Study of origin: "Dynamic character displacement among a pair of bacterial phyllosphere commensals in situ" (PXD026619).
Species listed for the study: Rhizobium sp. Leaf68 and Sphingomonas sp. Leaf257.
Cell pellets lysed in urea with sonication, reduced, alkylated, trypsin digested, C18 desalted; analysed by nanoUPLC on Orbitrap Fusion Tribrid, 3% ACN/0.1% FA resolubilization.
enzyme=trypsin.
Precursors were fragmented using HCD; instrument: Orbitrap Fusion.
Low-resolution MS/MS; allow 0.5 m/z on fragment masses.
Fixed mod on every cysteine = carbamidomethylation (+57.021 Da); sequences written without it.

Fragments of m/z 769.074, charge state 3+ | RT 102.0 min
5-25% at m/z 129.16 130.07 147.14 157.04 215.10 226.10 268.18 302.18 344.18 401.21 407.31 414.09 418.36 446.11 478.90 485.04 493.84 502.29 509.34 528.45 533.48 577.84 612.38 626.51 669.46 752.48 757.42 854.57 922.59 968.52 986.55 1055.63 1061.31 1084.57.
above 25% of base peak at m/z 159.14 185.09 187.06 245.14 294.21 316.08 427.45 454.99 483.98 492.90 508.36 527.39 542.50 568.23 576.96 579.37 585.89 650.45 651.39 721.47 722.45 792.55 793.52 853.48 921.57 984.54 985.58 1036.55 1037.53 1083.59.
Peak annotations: {"147.14": "y1 +K", "294.21": "y2 +F", "407.31": "y3 +L", "508.36": "y4 +T", "579.37": "y5 +A", "650.45": "y6 +A", "721.47": "y7 +A", "792.55": "y8 +A", "921.57": "y9 +E", "1036.55": "y10 +D", "568.23": "y11^2+ +V", "1061.31": "y19^2+", "185.09": "b2 +LA", "527.39": "b4 +WR", "752.48": "b6 +PQ", "853.48": "b7 +T", "427.45": "b7^2+", "984.54": "b8 +M", "492.90": "b8^2+", "1083.59": "b9 +V", "542.50": "b9^2+", "585.89": "b10^2+ +S", "757.42": "b13^2+ +VDE", "129.16": "y1-H2O", "130.07": "y1-NH3", "576.96": "b10-H2O^2+", "626.51": "b11-H2O^2+", "1055.63": "a9", "159.14": "imm(W)", "651.39": "y6 13C", "722.45": "y7 13C", "793.52": "y8 13C", "854.57": "b7 13C", "922.59": "y9 13C", "985.58": "b8 13C", "1037.53": "y10 13C", "1084.57": "b9 13C"}
Ranking: {"LAWRPQTMVSVDEAAAATLFK": "99%"}
Modified residues: none
Chemical formula: C104H165N27O30S
Share of listed intensity explained: 74%
Backbone bonds with an ion: 17 of 20
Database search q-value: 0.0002
Stretches of unproven order: L1-A2, W3-R4, P5-Q6